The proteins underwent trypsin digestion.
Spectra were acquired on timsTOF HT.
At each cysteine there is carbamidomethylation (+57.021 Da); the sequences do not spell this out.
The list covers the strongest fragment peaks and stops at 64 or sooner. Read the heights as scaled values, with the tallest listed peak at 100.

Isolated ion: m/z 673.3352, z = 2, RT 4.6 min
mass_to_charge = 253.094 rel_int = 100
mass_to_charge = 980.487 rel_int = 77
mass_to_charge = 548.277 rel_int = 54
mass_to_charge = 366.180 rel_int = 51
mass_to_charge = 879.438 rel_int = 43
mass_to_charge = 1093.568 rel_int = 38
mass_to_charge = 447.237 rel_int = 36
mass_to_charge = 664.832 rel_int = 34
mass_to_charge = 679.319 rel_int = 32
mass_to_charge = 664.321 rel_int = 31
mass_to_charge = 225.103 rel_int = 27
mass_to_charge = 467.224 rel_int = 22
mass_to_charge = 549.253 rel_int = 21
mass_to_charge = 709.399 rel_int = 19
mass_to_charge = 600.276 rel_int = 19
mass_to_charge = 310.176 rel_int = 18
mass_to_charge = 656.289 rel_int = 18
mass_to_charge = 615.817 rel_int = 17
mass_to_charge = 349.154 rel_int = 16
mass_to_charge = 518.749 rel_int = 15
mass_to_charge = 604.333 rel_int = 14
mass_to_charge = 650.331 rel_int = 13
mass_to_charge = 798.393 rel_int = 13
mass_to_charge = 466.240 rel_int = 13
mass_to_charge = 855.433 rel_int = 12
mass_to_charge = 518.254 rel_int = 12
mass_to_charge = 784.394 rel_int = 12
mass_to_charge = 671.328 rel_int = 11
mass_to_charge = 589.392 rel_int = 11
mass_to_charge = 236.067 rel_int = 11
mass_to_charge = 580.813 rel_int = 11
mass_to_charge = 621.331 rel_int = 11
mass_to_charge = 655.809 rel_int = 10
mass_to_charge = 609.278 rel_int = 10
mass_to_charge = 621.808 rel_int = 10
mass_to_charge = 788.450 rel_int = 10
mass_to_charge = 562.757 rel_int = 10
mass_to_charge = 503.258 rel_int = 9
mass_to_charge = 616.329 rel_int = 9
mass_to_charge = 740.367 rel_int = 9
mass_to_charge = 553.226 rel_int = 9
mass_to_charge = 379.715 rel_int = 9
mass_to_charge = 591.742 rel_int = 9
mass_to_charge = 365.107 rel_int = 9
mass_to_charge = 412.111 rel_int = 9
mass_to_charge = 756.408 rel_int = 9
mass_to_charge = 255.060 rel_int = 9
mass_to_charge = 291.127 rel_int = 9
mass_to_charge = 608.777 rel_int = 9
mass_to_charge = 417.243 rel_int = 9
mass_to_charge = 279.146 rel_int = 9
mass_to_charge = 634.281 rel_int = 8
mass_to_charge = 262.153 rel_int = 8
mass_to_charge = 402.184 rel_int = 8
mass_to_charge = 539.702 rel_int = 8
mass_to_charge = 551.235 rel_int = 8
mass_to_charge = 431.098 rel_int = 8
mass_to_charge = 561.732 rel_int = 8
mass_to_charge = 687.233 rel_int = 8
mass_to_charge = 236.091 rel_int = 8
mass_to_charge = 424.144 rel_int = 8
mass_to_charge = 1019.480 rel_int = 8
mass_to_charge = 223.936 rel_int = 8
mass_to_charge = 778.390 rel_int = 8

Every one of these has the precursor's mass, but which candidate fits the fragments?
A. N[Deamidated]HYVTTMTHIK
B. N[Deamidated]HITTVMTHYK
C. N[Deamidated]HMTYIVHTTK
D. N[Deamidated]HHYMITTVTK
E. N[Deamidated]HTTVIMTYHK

Choice B (N[Deamidated]HITTVMTHYK). b and y ions matched to peaks: 4 for A, 15 for B, 4 for C, 5 for D and 8 for E.

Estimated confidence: 0.98
What each peak is: 253.094 b(2); 980.487 y(8); 548.277 y(4); 366.180 b(3); 879.438 y(7); 1093.568 y(9); 447.237 y(3); 664.832 parent-NH3 2+; 679.319 y(5); 664.321 parent-H2O 2+; 467.224 b(4); 600.276 b(10) 2+; 310.176 y(2); 615.817 y(10) 2+; 349.154 b(3)-NH3; 518.749 b(9) 2+; 798.393 b(7); 236.067 b(2)-NH3; 551.235 b(5)-NH3; 1019.480 b(9)-NH3; 778.390 y(6)